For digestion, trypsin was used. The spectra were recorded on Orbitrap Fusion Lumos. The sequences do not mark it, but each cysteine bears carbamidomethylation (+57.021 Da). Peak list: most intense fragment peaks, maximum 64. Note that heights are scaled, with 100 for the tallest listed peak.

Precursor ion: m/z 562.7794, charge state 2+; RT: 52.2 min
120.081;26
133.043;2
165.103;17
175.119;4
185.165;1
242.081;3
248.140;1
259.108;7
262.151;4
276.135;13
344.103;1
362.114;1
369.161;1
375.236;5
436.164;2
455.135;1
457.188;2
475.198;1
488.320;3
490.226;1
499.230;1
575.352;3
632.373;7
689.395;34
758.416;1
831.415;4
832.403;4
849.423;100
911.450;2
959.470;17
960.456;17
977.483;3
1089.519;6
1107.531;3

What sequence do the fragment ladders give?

Since the precursor at m/z 562.7794 has charge 2+, its neutral mass is 1123.544 Da.

The y ladder begins at 19.018 (water plus a proton) and is read from the C-terminus:
y1 175.119: +156.101 = R
y2 262.151: +87.032 = S
y3 375.236: +113.085 = L/I
y4 488.320: +113.084 = L/I
y5 575.352: +87.032 = S
y6 632.373: +57.021 = G
y7 689.395: +57.022 = G
y8 849.423: +160.028 = C(+57.02)
y9 977.483: +128.060 = Q
MH+ exceeds the last y ion by 147.07, corresponding to F

b series read N-terminus first; origin at a proton (1.007):
b2 276.135: +275.128 = a gap that fits F + Q, or K + M(+15.99) (order open)
b3 436.164: +160.029 = C(+57.02)

Calculated mass 1123.544 Da; matched peptide FQCGGSIISR. The steps do not tell L from I, so the letters chosen there are not shown by the ladders.

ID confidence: 99%
What each peak is: 120.081 immonium F; 133.043 immonium C(cam); 175.119 y1; 248.140 a2; 259.108 b2-NH3; 262.151 y2; 276.135 b2; 362.114 internal CGGS; 375.236 y3; 436.164 b3; 488.320 y4; 575.352 y5; 632.373 y6; 689.395 y7; 831.415 y8-H2O; 832.403 y8-NH3; 849.423 y8; 959.470 y9-H2O; 960.456 y9-NH3; 977.483 y9